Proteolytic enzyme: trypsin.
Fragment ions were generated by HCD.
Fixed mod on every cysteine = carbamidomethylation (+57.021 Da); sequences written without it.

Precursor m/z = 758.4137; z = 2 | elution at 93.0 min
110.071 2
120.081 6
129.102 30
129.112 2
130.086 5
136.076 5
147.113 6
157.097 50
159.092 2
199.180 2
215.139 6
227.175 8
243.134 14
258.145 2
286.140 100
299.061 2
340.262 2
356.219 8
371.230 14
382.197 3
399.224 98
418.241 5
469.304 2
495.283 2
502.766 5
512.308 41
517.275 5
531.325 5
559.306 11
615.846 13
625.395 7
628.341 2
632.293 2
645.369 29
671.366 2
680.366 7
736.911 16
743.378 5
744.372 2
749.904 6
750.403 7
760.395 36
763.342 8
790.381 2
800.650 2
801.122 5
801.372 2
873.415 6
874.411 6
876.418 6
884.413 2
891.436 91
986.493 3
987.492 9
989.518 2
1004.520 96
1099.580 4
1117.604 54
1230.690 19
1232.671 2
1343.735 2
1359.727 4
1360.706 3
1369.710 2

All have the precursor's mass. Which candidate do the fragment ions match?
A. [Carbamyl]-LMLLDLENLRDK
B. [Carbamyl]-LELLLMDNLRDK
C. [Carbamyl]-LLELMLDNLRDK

Choose B, [Carbamyl]-LELLLMDNLRDK. Match counts for b and y ions: 8 for A, 20 for B and 15 for C.

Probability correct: 99%
Ion assignments: {"129.102": "a1", "130.086": "y1-17", "147.113": "y1", "157.097": "b1", "199.180": "internal-LL-28", "215.139": "internal-EL-28", "227.175": "internal-LL", "243.134": "internal-EL", "258.145": "a2", "286.140": "b2", "340.262": "internal-LLL", "356.219": "internal-ELL", "371.230": "a3", "399.224": "b3", "418.241": "y3", "469.304": "internal-ELLL", "502.766": "y8^2", "512.308": "b4", "531.325": "y4", "559.306": "y9^2", "615.846": "y10^2", "625.395": "b5", "628.341": "y5-17", "645.369": "y5", "671.366": "y11-18^2", "680.366": "y11^2", "749.904": "precursor-17^2", "750.403": "precursor-17^2 isotope", "760.395": "y6", "874.411": "y7-17", "891.436": "y7", "987.492": "y8-17", "1004.520": "y8", "1117.604": "y9", "1230.690": "y10", "1359.727": "y11", "1369.710": "b11"}